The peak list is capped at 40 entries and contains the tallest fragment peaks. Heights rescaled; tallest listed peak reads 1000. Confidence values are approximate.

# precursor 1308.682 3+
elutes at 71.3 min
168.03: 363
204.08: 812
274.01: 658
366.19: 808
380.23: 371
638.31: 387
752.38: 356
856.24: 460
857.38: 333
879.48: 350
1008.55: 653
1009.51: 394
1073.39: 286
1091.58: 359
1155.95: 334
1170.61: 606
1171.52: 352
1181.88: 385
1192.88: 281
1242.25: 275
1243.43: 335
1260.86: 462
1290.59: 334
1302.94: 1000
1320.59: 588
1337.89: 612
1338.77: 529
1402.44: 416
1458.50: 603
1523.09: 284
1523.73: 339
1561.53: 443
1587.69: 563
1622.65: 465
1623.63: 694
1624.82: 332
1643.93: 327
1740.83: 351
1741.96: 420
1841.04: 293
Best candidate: LHEEEIQELQAQIQEQHVQIDVDVSKPDLTAALR selected as M+1 (prob. 75%) / LHEEEIQELQAQIQEQHVQ[Deamidated]IDVDVSKPDLTAALR (prob. 5%)
The extra dalton could be deamidation or an isotope peak.
Fragment ions (best match): {"b3": 380.23, "b5": 638.31, "y8": 856.24, "b7": 879.48, "b8": 1008.55, "b8 13C": 1009.51, "b19++": 1155.95, "y11": 1170.61, "y11 13C": 1171.52, "y21++": 1181.88, "b11": 1320.59, "y24++": 1337.89, "y26++": 1458.50, "y27++": 1523.09, "b13": 1561.53, "y16": 1740.83, "y16 13C": 1741.96}

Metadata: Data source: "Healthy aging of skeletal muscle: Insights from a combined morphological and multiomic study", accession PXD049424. Sample: Homo sapiens. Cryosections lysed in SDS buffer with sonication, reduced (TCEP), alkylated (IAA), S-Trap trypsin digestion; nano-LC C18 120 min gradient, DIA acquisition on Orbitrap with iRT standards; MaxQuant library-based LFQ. Sample details: material: skeletal muscle biopsy; clinical group: healthy (no neuromuscular disorder); extract: whole tissue protein lysate, tryptic digest. Protein digestion was performed with trypsin. MS2 spectra: HCD, acquired on Orbitrap Fusion Lumos. MS2 resolution: low (0.5 m/z tolerance).